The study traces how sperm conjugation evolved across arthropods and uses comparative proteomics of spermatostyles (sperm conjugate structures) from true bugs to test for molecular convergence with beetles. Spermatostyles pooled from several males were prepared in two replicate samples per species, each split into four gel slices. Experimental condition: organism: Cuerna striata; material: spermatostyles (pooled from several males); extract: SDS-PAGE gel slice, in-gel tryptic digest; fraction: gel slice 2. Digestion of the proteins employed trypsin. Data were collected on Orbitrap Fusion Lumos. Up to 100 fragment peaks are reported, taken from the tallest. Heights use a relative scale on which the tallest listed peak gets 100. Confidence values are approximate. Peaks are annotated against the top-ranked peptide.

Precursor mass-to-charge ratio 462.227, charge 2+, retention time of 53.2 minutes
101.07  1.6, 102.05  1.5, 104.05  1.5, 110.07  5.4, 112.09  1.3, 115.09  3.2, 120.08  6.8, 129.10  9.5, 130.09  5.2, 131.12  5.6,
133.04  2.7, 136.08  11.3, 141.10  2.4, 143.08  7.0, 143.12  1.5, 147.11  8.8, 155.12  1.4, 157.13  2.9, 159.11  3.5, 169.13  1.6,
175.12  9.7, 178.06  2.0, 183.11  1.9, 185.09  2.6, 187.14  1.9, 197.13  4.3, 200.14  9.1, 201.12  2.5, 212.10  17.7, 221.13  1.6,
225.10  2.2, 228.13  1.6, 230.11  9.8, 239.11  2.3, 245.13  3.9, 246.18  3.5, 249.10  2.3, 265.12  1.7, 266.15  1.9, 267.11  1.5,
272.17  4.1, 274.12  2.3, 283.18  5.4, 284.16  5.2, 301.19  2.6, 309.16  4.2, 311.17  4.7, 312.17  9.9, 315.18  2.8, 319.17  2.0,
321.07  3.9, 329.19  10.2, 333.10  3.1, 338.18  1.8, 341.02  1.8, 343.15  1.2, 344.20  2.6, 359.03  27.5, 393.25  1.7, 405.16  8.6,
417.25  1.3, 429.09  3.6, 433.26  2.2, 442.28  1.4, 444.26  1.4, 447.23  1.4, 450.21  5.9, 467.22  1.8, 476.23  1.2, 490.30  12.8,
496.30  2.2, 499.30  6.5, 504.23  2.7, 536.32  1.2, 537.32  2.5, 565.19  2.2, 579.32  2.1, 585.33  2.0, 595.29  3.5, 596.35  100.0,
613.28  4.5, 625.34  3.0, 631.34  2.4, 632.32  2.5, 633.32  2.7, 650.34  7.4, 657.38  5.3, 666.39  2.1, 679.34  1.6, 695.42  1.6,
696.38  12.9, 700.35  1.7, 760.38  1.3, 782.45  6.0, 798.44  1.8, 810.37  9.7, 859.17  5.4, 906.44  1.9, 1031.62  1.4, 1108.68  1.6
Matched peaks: 147.11 is y1+ +K; 246.18 is y2+ +V; 393.25 is y3+ +F; 490.30 is y4+ +P; 650.34 is y5+ +C(+57.02); 810.37 is y6+ +C(+57.02); 274.12 is b2+ +LC(+57.02); 129.10 is y1-H2O+; 130.09 is y1-NH3+; 120.08 is imm(F); 133.04 is imm(C(cam))
Assignment: LC(+57.02)C(+57.02)PFVK
Match probability: 90%
Close rivals: none found
Monoisotopic mass: 922.4405 Da; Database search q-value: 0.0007; Source protein: Uncharacterized protein (g.46429, A0A1B6GD24); Residues whose order the peaks leave open: none